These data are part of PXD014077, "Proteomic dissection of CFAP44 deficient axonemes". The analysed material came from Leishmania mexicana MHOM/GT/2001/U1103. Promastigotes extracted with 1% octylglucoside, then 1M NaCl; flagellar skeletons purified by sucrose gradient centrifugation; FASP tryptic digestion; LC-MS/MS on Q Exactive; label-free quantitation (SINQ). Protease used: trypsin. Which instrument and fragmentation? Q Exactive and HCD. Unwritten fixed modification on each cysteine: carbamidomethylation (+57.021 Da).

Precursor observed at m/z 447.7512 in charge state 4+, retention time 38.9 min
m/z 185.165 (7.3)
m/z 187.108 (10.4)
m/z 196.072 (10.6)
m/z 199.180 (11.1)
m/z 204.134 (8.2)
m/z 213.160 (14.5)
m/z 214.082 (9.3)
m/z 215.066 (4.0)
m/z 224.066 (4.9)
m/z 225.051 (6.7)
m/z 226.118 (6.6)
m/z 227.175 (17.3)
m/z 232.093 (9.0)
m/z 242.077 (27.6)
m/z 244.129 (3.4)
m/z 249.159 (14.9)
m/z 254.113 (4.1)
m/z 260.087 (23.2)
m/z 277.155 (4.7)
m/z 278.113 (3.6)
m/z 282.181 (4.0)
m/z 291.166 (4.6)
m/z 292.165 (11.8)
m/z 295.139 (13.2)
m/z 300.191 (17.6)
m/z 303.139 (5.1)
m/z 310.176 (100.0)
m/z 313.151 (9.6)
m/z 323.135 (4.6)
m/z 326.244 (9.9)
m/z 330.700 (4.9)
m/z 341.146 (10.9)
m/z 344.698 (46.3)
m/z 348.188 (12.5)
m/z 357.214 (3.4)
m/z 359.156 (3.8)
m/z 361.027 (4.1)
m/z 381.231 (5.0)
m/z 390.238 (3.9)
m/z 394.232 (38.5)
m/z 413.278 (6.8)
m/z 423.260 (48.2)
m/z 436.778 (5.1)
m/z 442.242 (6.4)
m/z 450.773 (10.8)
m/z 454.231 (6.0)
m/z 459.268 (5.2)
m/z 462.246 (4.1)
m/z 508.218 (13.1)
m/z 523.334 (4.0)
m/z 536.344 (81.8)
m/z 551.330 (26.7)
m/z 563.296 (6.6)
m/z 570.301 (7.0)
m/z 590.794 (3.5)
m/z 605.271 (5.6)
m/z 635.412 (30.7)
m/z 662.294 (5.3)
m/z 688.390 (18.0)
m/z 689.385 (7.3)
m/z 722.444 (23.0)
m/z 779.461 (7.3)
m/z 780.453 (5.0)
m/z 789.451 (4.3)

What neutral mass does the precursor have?
Computed: 1786.976 Da. Method: (m/z − 1.00728) × 4.

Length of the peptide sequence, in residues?
It has 17 residues.

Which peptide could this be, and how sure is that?
RPTPVHVIIIGPCGSGK
Estimated confidence: good, 90%
Other possibilities: n/a

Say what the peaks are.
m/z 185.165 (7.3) ?
m/z 187.108 (10.4) y2-NH3
m/z 196.072 (10.6) ?
m/z 199.180 (11.1) ?
m/z 204.134 (8.2) y2
m/z 213.160 (14.5) ?
m/z 214.082 (9.3) ?
m/z 215.066 (4.0) ?
m/z 224.066 (4.9) ?
m/z 225.051 (6.7) ?
m/z 226.118 (6.6) ?
m/z 227.175 (17.3) ?
m/z 232.093 (9.0) ?
m/z 242.077 (27.6) ?
m/z 244.129 (3.4) ?
m/z 249.159 (14.9) ?
m/z 254.113 (4.1) ?
m/z 260.087 (23.2) ?
m/z 277.155 (4.7) ?
m/z 278.113 (3.6) ?
m/z 282.181 (4.0) ?
m/z 291.166 (4.6) y3
m/z 292.165 (11.8) ?
m/z 295.139 (13.2) ?
m/z 300.191 (17.6) ?
m/z 303.139 (5.1) y6++
m/z 310.176 (100.0) ?
m/z 313.151 (9.6) ?
m/z 323.135 (4.6) y7-NH3++
m/z 326.244 (9.9) internal VII
m/z 330.700 (4.9) ?
m/z 341.146 (10.9) ?
m/z 344.698 (46.3) b6++
m/z 348.188 (12.5) y4
m/z 357.214 (3.4) ?
m/z 359.156 (3.8) ?
m/z 361.027 (4.1) ?
m/z 381.231 (5.0) ?
m/z 390.238 (3.9) ?
m/z 394.232 (38.5) b7++
m/z 413.278 (6.8) ?
m/z 423.260 (48.2) ?
m/z 436.778 (5.1) ?
m/z 442.242 (6.4) ?
m/z 450.773 (10.8) b8++
m/z 454.231 (6.0) ?
m/z 459.268 (5.2) ?
m/z 462.246 (4.1) ?
m/z 508.218 (13.1) y5
m/z 523.334 (4.0) a5
m/z 536.344 (81.8) ?
m/z 551.330 (26.7) b5
m/z 563.296 (6.6) ?
m/z 570.301 (7.0) ?
m/z 590.794 (3.5) ?
m/z 605.271 (5.6) y6
m/z 635.412 (30.7) ?
m/z 662.294 (5.3) y7
m/z 688.390 (18.0) b6
m/z 689.385 (7.3) ?
m/z 722.444 (23.0) ?
m/z 779.461 (7.3) ?
m/z 780.453 (5.0) ?
m/z 789.451 (4.3) ?
Likely also present: DGSVLLYK/2 at m/z 447.75, with 260.087 [b3] | 310.176 [y2] | 359.156 [b4] | 423.260 [y3] | 536.344 [y4] | 635.412 [y5] | 722.444 [y6] | 779.461 [y7]